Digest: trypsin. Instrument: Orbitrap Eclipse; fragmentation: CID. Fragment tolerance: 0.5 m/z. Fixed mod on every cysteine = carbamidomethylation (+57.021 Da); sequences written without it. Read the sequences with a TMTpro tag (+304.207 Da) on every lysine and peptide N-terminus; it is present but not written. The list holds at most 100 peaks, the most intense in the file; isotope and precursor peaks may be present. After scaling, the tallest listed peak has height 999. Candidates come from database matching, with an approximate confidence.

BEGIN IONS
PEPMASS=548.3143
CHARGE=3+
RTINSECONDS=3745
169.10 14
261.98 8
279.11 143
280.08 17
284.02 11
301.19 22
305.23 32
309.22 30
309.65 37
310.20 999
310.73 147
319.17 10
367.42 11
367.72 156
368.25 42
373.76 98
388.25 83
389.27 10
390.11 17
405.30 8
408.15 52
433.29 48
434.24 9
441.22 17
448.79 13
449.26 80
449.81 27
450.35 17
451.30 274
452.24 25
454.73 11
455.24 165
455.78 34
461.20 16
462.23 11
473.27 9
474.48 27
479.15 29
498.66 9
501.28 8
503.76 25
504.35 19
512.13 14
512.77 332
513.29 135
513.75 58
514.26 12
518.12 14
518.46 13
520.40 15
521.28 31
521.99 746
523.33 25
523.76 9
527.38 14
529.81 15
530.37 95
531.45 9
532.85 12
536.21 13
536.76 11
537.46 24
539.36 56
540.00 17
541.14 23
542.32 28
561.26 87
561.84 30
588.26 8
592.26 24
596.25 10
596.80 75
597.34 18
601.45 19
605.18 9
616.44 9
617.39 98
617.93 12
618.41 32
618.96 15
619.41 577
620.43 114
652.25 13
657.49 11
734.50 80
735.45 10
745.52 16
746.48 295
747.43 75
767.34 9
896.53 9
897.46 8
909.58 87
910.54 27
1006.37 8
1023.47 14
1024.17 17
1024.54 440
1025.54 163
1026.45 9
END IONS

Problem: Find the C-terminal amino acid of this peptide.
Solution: Lysine, i.e. K.

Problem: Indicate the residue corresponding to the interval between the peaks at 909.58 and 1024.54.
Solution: For a gap of 114.96, the match is aspartate (D), with residue mass 115.03.

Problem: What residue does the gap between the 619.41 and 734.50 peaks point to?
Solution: The two peaks differ by 115.09; this matches aspartate (D), residue mass 115.03.

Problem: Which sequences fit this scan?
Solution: QLAEYDPAK 99%

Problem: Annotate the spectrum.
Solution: 451.30 -> y1 | 619.41 -> y3 | 310.20 -> y3^2+ | 734.50 -> y4 | 367.72 -> y4^2+ | 449.26 -> y5^2+ | 617.39 -> b3 | 746.48 -> b4 | 373.76 -> b4^2+ | 909.58 -> b5 | 455.24 -> b5^2+ | 1024.54 -> b6 | 512.77 -> b6^2+ | 561.26 -> b7^2+ | 503.76 -> b6-H2O^2+ | 542.32 -> precursor-H2O^3+ | 452.24 -> y1 iso1 | 620.43 -> y3 iso1 | 735.45 -> y4 iso1 | 747.43 -> b4 iso1 | 910.54 -> b5 iso1 | 1025.54 -> b6 iso1

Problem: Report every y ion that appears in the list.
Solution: y1, y3, y4 and y5.